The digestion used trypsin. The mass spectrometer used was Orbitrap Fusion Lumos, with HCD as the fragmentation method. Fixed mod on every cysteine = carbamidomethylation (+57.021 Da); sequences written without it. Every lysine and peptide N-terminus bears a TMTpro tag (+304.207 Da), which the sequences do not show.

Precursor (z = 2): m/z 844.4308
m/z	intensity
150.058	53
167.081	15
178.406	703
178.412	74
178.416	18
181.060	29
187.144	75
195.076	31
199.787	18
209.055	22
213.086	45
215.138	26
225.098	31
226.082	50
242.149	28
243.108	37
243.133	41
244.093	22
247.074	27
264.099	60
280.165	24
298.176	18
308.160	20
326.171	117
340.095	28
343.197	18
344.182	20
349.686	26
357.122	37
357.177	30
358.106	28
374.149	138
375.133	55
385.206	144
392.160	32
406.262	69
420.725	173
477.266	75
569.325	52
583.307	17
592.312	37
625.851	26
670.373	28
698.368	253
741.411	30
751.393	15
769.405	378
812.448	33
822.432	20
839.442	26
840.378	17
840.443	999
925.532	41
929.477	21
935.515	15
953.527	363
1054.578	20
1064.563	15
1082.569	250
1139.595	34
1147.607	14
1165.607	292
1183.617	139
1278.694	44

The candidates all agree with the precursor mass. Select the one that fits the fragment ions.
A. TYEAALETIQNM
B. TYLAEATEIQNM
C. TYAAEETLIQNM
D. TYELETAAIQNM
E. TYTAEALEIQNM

A (TYEAALETIQNM).

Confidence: near certain, 99%
Ion assignments: 150.058: y1+, 187.144: internal TI-CO, 215.138: internal TI, 242.149: internal IQ, 243.108: internal QN, 243.133: internal LE, 247.074: y2-NH3+, 264.099: y2+, 326.171: internal LET-H2O, 343.197: internal TIQ, 344.182: internal LET, 374.149: y3-H2O+, 375.133: y3-NH3+, 385.206: internal EAAL, 392.160: y3+, 406.262: b1+, 569.325: b2+, 670.373: a3+, 698.368: b3+, 741.411: a4+, 751.393: b4-H2O+, 769.405: b4+, 812.448: a5+, 822.432: b5-H2O+, 840.443: b5+, 925.532: a6+, 935.515: b6-H2O+, 953.527: b6+, 1054.578: a7+, 1064.563: b7-H2O+, 1082.569: b7+, 1165.607: b8-H2O+, 1183.617: b8+, 1278.694: b9-H2O+